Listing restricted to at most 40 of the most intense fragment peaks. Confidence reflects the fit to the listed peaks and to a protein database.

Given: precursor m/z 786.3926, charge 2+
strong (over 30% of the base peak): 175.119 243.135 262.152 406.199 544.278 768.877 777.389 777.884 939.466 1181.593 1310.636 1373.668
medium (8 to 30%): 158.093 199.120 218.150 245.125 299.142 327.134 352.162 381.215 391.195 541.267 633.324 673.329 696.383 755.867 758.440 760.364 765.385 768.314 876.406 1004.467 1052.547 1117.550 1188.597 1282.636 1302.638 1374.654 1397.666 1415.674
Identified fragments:
y1-NH3 158.093
y1 175.119
b1 199.120
internal EL 243.135
y2-NH3 245.125
y2 262.152
y3 391.195
y5 633.324
b6 696.383
p-H2O++ 777.389
p-NH3++ 777.884
y7 876.406
b8 939.466
y8 1004.467
b9 1052.547
y9 1117.550
b10 1181.593
y10 1188.597
a11 1282.636
y11 1302.638
b11 1310.636
y12 1373.668
b12 1397.666
ID: [+42.0106]-RANALQNELEESR
Estimated confidence: 85%
Alternatives: other, probability 15%
Modified residues: acetylation on the N-terminus
Elemental formula: C63H106N22O25
Calculated mass: 1570.7699 Da
Matched intensity: 68%
Cleavages seen: 11 of 12
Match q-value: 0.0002
Order not shown by the fragments: N7-E8

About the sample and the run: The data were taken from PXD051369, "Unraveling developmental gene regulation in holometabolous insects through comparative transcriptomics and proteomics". The biological material was derived from Bombyx mori. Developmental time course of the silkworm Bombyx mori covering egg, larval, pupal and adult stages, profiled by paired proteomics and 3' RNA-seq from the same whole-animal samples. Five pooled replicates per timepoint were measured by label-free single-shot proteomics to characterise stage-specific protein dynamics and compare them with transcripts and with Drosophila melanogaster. The sample: material: whole animal; time: pupa, day 3 post-pupation; stage: pupa. Protein cleavage by trypsin. Data were collected with HCD fragmentation on Orbitrap Exploris 480.